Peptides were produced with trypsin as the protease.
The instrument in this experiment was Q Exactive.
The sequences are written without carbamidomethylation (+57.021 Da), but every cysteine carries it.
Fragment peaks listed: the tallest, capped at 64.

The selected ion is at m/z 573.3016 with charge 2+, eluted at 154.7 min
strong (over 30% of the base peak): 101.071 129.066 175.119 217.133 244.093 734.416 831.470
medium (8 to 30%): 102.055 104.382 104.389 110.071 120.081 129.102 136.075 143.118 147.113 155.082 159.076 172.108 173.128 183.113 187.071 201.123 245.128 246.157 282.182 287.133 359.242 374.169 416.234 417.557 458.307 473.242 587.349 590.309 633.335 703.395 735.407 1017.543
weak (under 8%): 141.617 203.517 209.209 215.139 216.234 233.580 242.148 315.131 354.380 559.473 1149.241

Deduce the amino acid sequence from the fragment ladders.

The neutral mass calculated from the precursor m/z 573.3016 and charge 2+ is 1144.589 Da.

From a start of water plus a proton (19.018), the y ions read from the C-terminal end:
y1 175.119: +156.101 = R
y2 246.157: +71.038 = A
y3 359.242: +113.085 = L/I
y4 458.307: +99.065 = V
y5 587.349: +129.042 = E
y6 734.416: +147.067 = F
y7 831.470: +97.054 = P
y? 1017.543: +186.073 = a gap, perhaps W, or A + D, or E + G
Whole peptide (MH+) minus the last y ion: 128.05 = a gap, perhaps Q, or A + G

The b ladder begins at 1.007 (a proton) and is read from the N-terminus:
b? 129.066: +128.059 = a gap, perhaps Q, or A + G
b? 244.093: +115.027 = D
b? 315.131: +71.038 = A

Together the steps give <gap 128.059>DAPFEVLAR, with each open stretch written as its mass. L = Leu or Ile.

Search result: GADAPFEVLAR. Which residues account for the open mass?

Gap 128.059 -> GA (128.059)
Calculated mass 1144.588 Da; observed 1144.589 Da.

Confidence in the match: 0.99
Fragment annotation: a2 101.071, imm(E) 102.055, imm(F) 120.081, b2 129.066, internal AD-CO 159.076, y1 175.119, internal AD 187.071, internal PF-CO 217.133, b3 244.093, internal PF 245.128, y2 246.157, a4 287.133, b4 315.131, y3 359.242, internal PFE 374.169, y7^2+ 416.234, y4 458.307, internal PFEV 473.242, y5 587.349, y6 734.416, y7 831.470, y9 1017.543